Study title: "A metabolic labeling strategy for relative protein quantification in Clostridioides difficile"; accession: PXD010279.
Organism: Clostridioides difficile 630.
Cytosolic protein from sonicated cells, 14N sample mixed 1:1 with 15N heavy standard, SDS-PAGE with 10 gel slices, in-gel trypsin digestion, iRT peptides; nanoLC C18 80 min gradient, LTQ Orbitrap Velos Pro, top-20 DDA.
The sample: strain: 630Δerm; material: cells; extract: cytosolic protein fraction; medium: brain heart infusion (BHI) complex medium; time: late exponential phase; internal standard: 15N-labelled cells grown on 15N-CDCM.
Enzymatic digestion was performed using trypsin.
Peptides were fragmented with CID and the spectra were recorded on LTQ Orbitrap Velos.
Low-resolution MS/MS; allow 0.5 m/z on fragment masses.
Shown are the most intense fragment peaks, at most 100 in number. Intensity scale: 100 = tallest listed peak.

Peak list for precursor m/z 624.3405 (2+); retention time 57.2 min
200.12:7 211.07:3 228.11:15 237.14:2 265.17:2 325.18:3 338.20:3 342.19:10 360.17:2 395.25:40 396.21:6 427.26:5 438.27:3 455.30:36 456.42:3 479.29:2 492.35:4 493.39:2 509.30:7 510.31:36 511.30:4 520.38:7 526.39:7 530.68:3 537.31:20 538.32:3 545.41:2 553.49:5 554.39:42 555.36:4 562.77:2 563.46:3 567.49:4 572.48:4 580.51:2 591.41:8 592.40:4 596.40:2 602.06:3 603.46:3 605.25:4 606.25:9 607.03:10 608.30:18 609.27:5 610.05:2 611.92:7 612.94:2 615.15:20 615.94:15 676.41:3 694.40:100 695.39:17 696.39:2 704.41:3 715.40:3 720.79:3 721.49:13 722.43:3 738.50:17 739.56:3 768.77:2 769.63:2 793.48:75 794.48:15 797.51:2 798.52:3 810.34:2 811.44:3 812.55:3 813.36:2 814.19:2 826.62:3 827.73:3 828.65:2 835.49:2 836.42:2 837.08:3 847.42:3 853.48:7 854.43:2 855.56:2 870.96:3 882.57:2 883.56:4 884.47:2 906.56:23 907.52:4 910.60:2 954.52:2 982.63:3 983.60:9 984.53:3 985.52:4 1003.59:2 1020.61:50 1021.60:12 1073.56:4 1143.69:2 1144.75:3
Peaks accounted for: 338.20 y2 +YR, 395.25 y3 +G, 510.31 y4 +D, 694.40 y6 +AI, 793.48 y7 +V, 906.56 y8 +L, 1020.61 y9 +N, 228.11 b2 +NL, 342.19 b3 +N, 455.30 b4 +L, 554.39 b5 +V, 738.50 b7 +AI, 853.48 b8 +D, 910.60 b9 +G, 1073.56 b10 +Y, 492.35 y4-18, 606.25 y5-17, 676.41 y6-18, 1003.59 y9-17, 211.07 b2-17, 325.18 b3-17, 438.27 b4-17, 537.31 b5-17, 608.30 b6-17, 721.49 b7-17, 835.49 b8-18, 836.42 b8-17, 200.12 a2, 526.39 a5, 615.15 precursor-18^2+, 396.21 y3 M+1, 456.42 b4 M+1, 511.30 y4 M+1, 538.32 b5-17 M+1, 555.36 b5 M+1, 609.27 b6-17 M+1, 695.39 y6 M+1, 722.43 b7-17 M+1, 739.56 b7 M+1, 794.48 y7 M+1, 854.43 b8 M+1, 907.52 y8 M+1, 1021.60 y9 M+1
First choice: NLNLVAIDGYR [0.99]
Formula: C55H90N16O17
Monoisotopic mass: 1246.6670 Da
Intensity explained: 77%
Bonds covered: 8 of 10
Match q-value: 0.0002
Protein's organism: Clostridioides difficile
Measured neutral mass: 1246.666 Da
Residues whose order the peaks leave open: N1-L2, A6-I7